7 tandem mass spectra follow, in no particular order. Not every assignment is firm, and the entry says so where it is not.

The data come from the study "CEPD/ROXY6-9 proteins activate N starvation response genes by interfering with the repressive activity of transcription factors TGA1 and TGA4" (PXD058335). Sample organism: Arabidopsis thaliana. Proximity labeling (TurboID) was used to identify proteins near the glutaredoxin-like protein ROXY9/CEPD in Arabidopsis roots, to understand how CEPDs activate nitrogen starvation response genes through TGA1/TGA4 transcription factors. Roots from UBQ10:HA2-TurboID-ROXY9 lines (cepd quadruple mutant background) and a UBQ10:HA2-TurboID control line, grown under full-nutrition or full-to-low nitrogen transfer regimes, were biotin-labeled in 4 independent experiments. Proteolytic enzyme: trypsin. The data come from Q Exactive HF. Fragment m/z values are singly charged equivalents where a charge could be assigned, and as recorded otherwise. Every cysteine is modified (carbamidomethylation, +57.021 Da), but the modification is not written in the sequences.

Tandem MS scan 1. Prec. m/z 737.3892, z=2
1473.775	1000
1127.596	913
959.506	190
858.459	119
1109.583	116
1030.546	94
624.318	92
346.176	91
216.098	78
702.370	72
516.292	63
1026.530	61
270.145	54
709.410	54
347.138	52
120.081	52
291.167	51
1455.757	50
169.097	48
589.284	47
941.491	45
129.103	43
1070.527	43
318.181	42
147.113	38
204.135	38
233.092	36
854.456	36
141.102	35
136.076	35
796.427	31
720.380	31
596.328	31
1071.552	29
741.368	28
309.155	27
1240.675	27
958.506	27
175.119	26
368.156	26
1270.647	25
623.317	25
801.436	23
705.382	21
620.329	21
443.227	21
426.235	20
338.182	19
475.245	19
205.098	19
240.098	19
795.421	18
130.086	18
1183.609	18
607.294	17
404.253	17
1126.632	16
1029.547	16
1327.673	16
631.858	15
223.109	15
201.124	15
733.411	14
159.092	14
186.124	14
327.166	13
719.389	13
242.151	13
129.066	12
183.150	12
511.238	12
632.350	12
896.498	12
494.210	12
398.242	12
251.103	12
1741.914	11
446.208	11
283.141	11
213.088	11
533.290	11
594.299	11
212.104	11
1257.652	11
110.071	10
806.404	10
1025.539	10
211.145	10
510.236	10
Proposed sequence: unassigned

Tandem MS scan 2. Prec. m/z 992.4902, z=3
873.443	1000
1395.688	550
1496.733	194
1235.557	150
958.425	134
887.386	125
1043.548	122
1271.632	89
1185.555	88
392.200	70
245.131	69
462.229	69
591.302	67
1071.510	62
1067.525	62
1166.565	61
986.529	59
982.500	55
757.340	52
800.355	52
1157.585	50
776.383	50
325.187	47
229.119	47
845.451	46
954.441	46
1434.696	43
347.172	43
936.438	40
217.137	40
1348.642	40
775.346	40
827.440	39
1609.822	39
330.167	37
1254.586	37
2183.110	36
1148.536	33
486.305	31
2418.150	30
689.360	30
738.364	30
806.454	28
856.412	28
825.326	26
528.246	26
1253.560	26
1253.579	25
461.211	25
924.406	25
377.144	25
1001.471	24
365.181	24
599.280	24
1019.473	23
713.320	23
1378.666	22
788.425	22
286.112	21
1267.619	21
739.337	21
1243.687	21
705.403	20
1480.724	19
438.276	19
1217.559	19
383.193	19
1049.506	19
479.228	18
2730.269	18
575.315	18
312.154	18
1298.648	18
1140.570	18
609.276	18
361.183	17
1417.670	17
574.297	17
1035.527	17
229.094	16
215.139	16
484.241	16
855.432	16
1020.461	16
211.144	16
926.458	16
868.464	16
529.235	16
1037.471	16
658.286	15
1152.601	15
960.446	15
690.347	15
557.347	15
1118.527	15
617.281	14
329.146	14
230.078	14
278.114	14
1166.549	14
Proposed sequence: VETATDSAPFFSLLTPLNLASSNAYW(diox)K
Confidence: very likely, 90%
Explained intensity: 45%
Assigned peaks: 365.181 = y2, 528.246 = y3, 599.280 = y4, 713.320 = y5, 800.355 = y6, 887.386 = y7, 958.425 = y8, 1071.510 = y9, 1185.555 = y10, 1298.648 = y11, 1395.688 = y12, 1496.733 = y13, 1609.822 = y14, 229.119 = b2, 330.167 = b3, 617.281 = b6, 775.346 = b8, 1019.473 = b10, 1166.549 = b11, 1253.560 = b12, 347.172 = y2-H2O, 1378.666 = y12-NH3, 1043.548 = y18-H2O^2, 2183.110 = y19-H2O, 312.154 = b3-H2O, 383.193 = b4-H2O, 484.241 = b5-H2O, 757.340 = b8-H2O, 1001.471 = b10-H2O, 1148.536 = b11-H2O, 1235.557 = b12-H2O, 1348.642 = b13-H2O, 211.144 = internal PL, 215.139 = internal LT, 325.187 = internal PLN, 392.200 = internal PFF, 479.228 = internal PFFS

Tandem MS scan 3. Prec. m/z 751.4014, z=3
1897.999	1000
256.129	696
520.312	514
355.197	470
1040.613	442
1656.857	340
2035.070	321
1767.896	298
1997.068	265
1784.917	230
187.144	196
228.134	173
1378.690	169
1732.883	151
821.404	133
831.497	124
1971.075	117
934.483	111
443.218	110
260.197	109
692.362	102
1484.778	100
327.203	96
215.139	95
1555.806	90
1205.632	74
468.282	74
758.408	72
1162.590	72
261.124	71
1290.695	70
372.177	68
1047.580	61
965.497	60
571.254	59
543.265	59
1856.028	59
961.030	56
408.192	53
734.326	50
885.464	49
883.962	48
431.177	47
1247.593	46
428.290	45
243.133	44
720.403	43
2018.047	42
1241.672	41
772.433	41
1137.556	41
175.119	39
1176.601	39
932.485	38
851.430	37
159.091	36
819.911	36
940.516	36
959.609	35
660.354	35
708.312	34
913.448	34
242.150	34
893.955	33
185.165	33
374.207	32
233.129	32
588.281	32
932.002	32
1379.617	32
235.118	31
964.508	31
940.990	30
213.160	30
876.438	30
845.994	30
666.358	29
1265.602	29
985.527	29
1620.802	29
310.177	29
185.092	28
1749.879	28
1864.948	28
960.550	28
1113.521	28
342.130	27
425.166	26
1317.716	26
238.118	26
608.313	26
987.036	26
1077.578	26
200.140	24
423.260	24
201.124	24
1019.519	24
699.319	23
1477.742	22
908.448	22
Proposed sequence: (fo)-NLVLQTAGHKDLLEGDPYLK
Confidence: very likely, 90%
Explained intensity: 61%
Assigned peaks: 260.197 = y2, 423.260 = y3, 520.312 = y4, 692.362 = y6, 821.404 = y7, 934.483 = y8, 1047.580 = y9, 1162.590 = y10, 1290.695 = y11, 1484.778 = y13, 1555.806 = y14, 1656.857 = y15, 1784.917 = y16, 1897.999 = y17, 1997.068 = y18, 666.358 = y18^3, 256.129 = b2, 355.197 = b3, 468.282 = b4, 1205.632 = b11, 1732.883 = b16, 1767.896 = y16-NH3, 883.962 = y16-H2O^2, 940.990 = y17-NH3^2, 238.118 = b2-H2O, 228.134 = a2, 327.203 = a3, 185.165 = internal LV-CO, 213.160 = internal LV, 215.139 = internal LE-CO, 233.129 = internal PY-CO, 242.150 = internal LQ, 243.133 = internal LE, 261.124 = internal PY, 374.207 = internal PYL

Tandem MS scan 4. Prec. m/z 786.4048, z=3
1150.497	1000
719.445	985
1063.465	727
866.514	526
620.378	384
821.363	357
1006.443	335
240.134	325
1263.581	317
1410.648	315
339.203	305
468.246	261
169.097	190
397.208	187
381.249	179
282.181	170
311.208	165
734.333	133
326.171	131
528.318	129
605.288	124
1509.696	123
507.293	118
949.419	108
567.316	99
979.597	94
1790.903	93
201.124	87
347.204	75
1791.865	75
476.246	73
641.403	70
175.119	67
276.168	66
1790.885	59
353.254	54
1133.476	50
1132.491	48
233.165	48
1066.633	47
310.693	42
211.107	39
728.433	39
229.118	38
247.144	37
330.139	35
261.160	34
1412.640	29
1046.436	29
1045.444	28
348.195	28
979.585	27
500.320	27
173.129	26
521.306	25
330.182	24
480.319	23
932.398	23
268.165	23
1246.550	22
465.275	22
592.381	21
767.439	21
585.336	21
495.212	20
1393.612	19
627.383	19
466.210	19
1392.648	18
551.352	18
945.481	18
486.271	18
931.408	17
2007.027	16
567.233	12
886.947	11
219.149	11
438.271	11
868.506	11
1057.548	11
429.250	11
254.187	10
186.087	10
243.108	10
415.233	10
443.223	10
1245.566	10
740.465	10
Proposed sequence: (fo)-TVPAAVPAIVFLSGGQSEEEATR
Confidence: very likely, 85%
Lower-ranked matches: T(fo)VPAAVPAIVFLSGGQSEEEATR - long shot, 5%
These differ only in where the modification sits.
Explained intensity: 68%
Assigned peaks, assuming the first: 175.119 = y1, 276.168 = y2, 347.204 = y3, 476.246 = y4, 605.288 = y5, 734.333 = y6, 821.363 = y7, 949.419 = y8, 1006.443 = y9, 1063.465 = y10, 1150.497 = y11, 1263.581 = y12, 1410.648 = y13, 1790.885 = y17, 945.481 = y18^2, 229.118 = b2, 326.171 = b3, 397.208 = b4, 468.246 = b5, 567.316 = b6, 931.408 = y8-H2O, 932.398 = y8-NH3, 466.210 = y8-H2O^2, 495.212 = y9-NH3^2, 1045.444 = y10-H2O, 1046.436 = y10-NH3, 1132.491 = y11-H2O, 1133.476 = y11-NH3, 567.233 = y11-NH3^2, 1245.566 = y12-H2O, 1246.550 = y12-NH3, 1392.648 = y13-H2O, 1393.612 = y13-NH3, 886.947 = y17-H2O^2, 211.107 = b2-H2O, 201.124 = a2, 169.097 = internal PA, 186.087 = internal GQ, 219.149 = internal VF-CO, 233.165 = internal FL-CO, 240.134 = internal PAA, 243.108 = internal GGQ, 247.144 = internal VF, 261.160 = internal FL, 268.165 = internal VPA, 282.181 = internal PAI, 330.139 = internal SGGQ, 339.203 = internal VPAA, 381.249 = internal VPAI, 507.293 = internal PAAVPA, 528.318 = internal PAIVF, 641.403 = internal PAIVFL

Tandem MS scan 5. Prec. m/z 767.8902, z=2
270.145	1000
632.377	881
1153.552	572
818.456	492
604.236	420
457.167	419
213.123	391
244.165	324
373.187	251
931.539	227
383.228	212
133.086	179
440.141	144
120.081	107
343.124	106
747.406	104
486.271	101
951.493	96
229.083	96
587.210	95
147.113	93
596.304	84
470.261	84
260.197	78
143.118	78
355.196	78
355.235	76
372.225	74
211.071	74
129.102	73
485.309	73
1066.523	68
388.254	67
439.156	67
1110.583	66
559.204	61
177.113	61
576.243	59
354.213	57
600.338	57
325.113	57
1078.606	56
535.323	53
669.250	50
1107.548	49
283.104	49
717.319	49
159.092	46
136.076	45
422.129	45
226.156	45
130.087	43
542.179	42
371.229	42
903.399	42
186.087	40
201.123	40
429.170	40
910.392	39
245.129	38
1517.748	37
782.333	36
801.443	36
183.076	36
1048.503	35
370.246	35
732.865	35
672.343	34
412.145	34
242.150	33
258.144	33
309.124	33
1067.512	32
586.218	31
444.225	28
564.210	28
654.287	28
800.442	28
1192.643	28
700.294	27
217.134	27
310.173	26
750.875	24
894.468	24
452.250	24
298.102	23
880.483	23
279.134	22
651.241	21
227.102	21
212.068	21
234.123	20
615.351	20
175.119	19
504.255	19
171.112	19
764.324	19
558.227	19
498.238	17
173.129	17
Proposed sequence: (fo)-EANNFLWPFQLK
Confidence: very likely, 85%
Lower-ranked matches: none of these - long shot, 15%
Explained intensity: 47%
Assigned peaks: 147.113 = y1, 260.197 = y2, 388.254 = y3, 535.323 = y4, 632.377 = y5, 818.456 = y6, 931.539 = y7, 1078.606 = y8, 1192.643 = y9, 229.083 = b2, 343.124 = b3, 457.167 = b4, 604.236 = b5, 717.319 = b6, 903.399 = b7, 129.102 = y1-H2O, 130.087 = y1-NH3, 370.246 = y3-H2O, 371.229 = y3-NH3, 615.351 = y5-NH3, 211.071 = b2-H2O, 325.113 = b3-H2O, 439.156 = b4-H2O, 440.141 = b4-NH3, 587.210 = b5-NH3, 700.294 = b6-NH3, 429.170 = a4, 576.243 = a5, 186.087 = internal AN, 217.134 = internal PF-CO, 242.150 = internal QL, 245.129 = internal PF, 373.187 = internal PFQ, 486.271 = internal PFQL, 120.081 = F immonium, 159.092 = W immonium

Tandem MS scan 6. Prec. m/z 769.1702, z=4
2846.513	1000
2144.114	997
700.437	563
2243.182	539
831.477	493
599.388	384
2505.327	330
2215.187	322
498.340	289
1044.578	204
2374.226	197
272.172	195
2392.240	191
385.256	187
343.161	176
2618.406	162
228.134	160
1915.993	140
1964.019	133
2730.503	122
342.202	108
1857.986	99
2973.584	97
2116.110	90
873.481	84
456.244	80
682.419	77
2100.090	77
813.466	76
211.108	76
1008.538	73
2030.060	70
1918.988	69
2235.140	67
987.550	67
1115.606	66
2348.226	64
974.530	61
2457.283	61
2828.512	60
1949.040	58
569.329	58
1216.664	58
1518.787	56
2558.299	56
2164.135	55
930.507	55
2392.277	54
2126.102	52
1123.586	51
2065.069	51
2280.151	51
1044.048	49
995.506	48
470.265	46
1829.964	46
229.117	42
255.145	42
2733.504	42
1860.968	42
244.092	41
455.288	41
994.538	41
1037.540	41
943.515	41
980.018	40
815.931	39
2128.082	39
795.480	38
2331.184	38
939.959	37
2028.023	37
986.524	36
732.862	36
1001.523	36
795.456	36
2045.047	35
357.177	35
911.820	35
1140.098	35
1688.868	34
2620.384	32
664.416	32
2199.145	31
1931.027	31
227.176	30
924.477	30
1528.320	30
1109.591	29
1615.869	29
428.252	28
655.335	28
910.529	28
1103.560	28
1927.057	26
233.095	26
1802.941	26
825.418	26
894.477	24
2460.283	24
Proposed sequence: VQDLLLLDVTPLSLGLETAGGVMTTLIPR plus a potassium ion in place of a proton (+37.956 Da), site not determined
Confidence: very likely, 90%
Assigned peaks: 272.172 = y2, 385.256 = y3, 498.340 = y4, 599.388 = y5, 700.437 = y6, 831.477 = y7, 987.550 = y9, 1044.578 = y10, 1115.606 = y11, 1216.664 = y12, 1964.019 = y19, 2065.069 = y20, 2164.135 = y21, 1140.098 = y22^2, 2392.240 = y23, 2505.327 = y24, 2618.406 = y25, 2846.513 = y27, 228.134 = b2, 343.161 = b3, 456.244 = b4, 569.329 = b5, 682.419 = b6, 910.529 = b8, 1857.986 = b17, 2030.060 = b19, 2144.114 = b21, 2243.182 = b22, 2374.226 = b23, 255.145 = y2-NH3, 342.202 = y6-NH3^2, 813.466 = y7-H2O, 825.418 = y16-NH3^2, 2828.512 = y27-H2O, 211.108 = b2-NH3, 2126.102 = b21-H2O, 2457.283 = b24-H2O, 2558.299 = b25-H2O, 428.252 = a4, 2116.110 = a21, 2215.187 = a22, 227.176 = internal LL, 229.117 = internal DL, 233.095 = internal MT, 244.092 = internal QD, 357.177 = internal QDL, 455.288 = internal DLLL

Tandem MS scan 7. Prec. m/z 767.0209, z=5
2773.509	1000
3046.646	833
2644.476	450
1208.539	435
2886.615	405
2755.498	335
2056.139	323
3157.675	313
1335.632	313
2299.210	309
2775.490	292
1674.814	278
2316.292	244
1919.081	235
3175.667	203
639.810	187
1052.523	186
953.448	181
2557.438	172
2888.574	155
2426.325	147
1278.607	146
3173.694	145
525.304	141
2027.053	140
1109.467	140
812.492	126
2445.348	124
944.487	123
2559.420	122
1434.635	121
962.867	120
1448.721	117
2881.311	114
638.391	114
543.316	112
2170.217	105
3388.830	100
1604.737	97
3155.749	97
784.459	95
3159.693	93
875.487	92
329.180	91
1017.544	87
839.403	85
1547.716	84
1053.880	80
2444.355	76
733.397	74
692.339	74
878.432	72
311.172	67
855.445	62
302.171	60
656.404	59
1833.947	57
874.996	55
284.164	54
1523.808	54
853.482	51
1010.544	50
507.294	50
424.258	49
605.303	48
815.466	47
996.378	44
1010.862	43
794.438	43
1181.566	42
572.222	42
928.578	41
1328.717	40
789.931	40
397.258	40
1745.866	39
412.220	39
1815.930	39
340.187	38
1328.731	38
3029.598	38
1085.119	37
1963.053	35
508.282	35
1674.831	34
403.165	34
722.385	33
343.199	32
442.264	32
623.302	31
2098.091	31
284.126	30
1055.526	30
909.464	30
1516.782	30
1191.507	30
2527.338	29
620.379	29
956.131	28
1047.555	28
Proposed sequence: LQSITIQCLESLQFLHGLGLIHCDLKPENILVK selected as M+1
Confidence: near certain, 99%
Explained intensity: 53%
Assigned peaks: 812.492 = y7, 1328.731 = y11, 733.397 = y12^2, 789.931 = y13^2, 874.996 = y15^2, 1919.081 = y17, 2056.139 = y18, 1085.119 = y19^2, 2316.292 = y20, 2444.355 = y21, 815.466 = y21^3, 2557.438 = y22, 2644.476 = y23, 2773.509 = y24, 2886.615 = y25, 962.867 = y25^3, 3046.646 = y26, 1523.808 = y26^2, 3388.830 = y29, 329.180 = b3, 442.264 = b4, 543.316 = b5, 656.404 = b6, 784.459 = b7, 944.487 = b8, 2426.325 = y21-H2O, 2755.498 = y24-H2O, 3029.598 = y26-NH3, 3157.675 = y27-NH3, 311.172 = b3-H2O, 424.258 = b4-H2O, 525.304 = b5-H2O, 638.391 = b6-H2O, 284.164 = internal SIT-H2O, 302.171 = internal SIT, 343.199 = internal TIQ, 403.165 = internal CLE, 2445.348 = y21 13C